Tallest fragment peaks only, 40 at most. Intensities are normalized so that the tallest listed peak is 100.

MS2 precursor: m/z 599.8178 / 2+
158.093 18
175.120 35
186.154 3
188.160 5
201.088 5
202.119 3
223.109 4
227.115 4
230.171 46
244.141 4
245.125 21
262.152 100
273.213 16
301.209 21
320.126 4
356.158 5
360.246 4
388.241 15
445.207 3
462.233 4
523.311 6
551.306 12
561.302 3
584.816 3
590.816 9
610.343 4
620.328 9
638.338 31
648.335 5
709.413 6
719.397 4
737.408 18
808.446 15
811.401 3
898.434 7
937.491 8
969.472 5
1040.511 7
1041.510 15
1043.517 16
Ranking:
1. [+229.1629]-ASYSVAESR: firm
PTMs: a TMT 6/10/11-plex tag on the N-terminus
Elemental formula: C48[13C]4H84N13[15N]O18
Monoisotopic mass: 1197.6193 Da
Precursor mass error: +1.5 ppm
Protein: Protein Obscurin (Obsc, A8DYP0)
Organism: Drosophila melanogaster
Measured neutral mass: 1197.621 Da
Order not shown by the fragments: none
Fragment annotation:
m/z 158.093: y1-NH3
m/z 175.120: y1
m/z 201.088: int AE
m/z 223.109: y4-NH3++
m/z 230.171: whole tag
m/z 244.141: y2-H2O
m/z 245.125: y2-NH3
m/z 262.152: y2
m/z 273.213: a1
m/z 301.209: b1
m/z 360.246: a2
m/z 388.241: b2
m/z 445.207: y4-NH3
m/z 462.233: y4
m/z 523.311: a3
m/z 551.306: b3
m/z 561.302: y5
m/z 590.816: prec-H2O++
m/z 610.343: a4
m/z 620.328: b4-H2O
m/z 638.338: b4
m/z 648.335: y6
m/z 709.413: a5
m/z 719.397: b5-H2O
m/z 737.408: b5
m/z 808.446: b6
m/z 811.401: y7
m/z 898.434: y8
m/z 937.491: b7

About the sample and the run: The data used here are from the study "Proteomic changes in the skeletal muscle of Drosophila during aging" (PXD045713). The sample derives from Drosophila melanogaster. Sample conditions: run type: fraction series; strain: w1118; material: thorax (skeletal muscle), male; mixed conditions: age 1 week and 8 weeks; fraction: 9. The digestion used trypsin. Tandem mass spectra were obtained on Orbitrap Fusion by means of HCD fragmentation.